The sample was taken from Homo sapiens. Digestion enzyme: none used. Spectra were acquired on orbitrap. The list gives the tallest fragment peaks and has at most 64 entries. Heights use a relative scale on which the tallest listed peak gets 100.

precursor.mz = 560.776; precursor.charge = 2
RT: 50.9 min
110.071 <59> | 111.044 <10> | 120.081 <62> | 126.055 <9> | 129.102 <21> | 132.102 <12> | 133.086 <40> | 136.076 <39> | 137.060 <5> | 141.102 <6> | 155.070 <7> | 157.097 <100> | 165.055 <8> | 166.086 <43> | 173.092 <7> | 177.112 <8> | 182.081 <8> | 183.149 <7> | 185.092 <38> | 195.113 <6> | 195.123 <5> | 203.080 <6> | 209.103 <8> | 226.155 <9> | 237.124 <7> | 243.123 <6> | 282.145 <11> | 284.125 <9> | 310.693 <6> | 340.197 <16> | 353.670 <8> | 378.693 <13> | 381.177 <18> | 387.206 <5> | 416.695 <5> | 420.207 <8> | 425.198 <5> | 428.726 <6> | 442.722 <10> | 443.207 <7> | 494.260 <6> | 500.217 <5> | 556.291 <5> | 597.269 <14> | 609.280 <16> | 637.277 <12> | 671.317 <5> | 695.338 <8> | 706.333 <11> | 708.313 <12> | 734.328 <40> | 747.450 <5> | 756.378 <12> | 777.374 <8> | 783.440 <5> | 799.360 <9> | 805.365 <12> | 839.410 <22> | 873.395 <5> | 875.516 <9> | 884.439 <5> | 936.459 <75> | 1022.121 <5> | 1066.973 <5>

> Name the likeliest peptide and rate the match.
SPPPADLCHAL, 99%

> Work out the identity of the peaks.
157.097 a2+, 936.459 y9+, 110.071 imm H, 185.092 b2+, 839.410 y8+, 381.177 internal PPAD, 340.197 y3+, 597.269 internal PPADLC, 132.102 y1+, 637.277 internal PADLCH, 282.145 b3+, 284.125 internal PAD, 420.207 y8++, 443.207 y4+, 494.260 internal PPADL, 556.291 y5+, 500.217 internal PADLC, 425.198 y4-H2O+, 671.317 y6+